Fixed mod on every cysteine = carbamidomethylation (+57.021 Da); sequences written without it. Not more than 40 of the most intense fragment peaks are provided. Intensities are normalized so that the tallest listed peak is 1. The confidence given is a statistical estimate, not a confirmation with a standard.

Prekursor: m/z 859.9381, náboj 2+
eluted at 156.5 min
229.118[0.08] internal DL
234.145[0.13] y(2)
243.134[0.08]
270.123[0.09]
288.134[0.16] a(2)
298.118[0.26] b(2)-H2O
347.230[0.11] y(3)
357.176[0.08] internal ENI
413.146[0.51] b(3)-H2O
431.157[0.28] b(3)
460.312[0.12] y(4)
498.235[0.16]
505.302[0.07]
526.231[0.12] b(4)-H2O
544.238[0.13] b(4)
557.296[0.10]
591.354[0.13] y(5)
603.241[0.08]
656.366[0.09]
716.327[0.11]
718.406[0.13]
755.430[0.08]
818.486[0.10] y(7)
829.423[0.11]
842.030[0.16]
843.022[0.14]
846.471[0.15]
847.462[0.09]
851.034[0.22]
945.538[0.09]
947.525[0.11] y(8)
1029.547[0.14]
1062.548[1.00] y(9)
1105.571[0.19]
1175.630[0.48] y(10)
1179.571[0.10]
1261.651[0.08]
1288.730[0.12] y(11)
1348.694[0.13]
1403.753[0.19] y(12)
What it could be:
#1 EWDLLN[+0.9840]ENIMLLSK: very strong
Modifications: deamidation on N6
Chemical formula: C77H123N17O25S
Calculated monoisotopic mass: 1717.8597 Da
Backbone bonds with an ion: 10 of 13
Source protein: 26S proteasome non-ATPase regulatory subunit 12 (PSMD12, O00232)
Species: Homo sapiens
Measured neutral mass: 1717.862 Da
Order not shown by the fragments: E1-W2, N8-I9, S13-K14

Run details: The origin of the sample is Homo sapiens. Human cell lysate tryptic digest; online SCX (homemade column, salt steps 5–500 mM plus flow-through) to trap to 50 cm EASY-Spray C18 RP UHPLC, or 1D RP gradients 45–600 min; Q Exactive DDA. Experimental condition: run type: fraction series; material: cell lysate tryptic digest; method: 2D SCX-RP UHPLC-MS/MS, long gradients; fraction: SCX 10 mM salt step. enzyme=trypsin. Fragmented using HCD.